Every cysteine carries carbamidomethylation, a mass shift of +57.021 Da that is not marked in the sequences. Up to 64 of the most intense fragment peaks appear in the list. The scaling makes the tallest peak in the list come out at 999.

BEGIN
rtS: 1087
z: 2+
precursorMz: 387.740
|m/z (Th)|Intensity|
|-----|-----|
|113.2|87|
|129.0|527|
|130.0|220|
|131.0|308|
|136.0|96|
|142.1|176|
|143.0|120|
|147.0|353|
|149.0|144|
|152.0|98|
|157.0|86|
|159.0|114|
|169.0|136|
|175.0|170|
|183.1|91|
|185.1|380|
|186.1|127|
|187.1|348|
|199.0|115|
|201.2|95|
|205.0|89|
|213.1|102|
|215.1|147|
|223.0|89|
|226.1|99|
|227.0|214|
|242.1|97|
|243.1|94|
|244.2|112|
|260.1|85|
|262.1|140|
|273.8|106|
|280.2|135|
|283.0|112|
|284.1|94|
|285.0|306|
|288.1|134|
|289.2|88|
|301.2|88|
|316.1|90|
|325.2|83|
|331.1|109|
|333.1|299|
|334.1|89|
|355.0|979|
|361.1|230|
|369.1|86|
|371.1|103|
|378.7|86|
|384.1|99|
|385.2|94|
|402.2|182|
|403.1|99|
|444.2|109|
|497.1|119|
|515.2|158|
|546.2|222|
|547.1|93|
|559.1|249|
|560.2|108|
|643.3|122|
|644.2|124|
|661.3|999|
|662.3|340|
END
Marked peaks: 147.0 [y1] | 260.1 [y2] | 244.2 [b2] | 301.2 [b3] | 402.2 [b4] | 515.2 [b5] | 129.0 [y1-H2O] | 226.1 [b2-H2O] | 227.0 [b2-NH3] | 283.0 [b3-H2O] | 384.1 [b4-H2O] | 378.7 [prec-H2O 2+]
Assignment: KDGTLLK
Probability: 35%
Other contenders: LDSKALK, probability 30%; ITQTALK, probability 10%
More than one sequence is compatible with the scan.
Measured neutral mass: 773.465 Da

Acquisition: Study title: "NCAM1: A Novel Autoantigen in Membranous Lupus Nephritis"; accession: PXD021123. Species: Homo sapiens. Sample details: material: frozen kidney biopsy tissue; extract: IgG co-immunoprecipitation (protein G beads). The digestion used trypsin. Measured on Orbitrap Fusion Lumos. Low-resolution MS/MS; allow 0.5 m/z on fragment masses.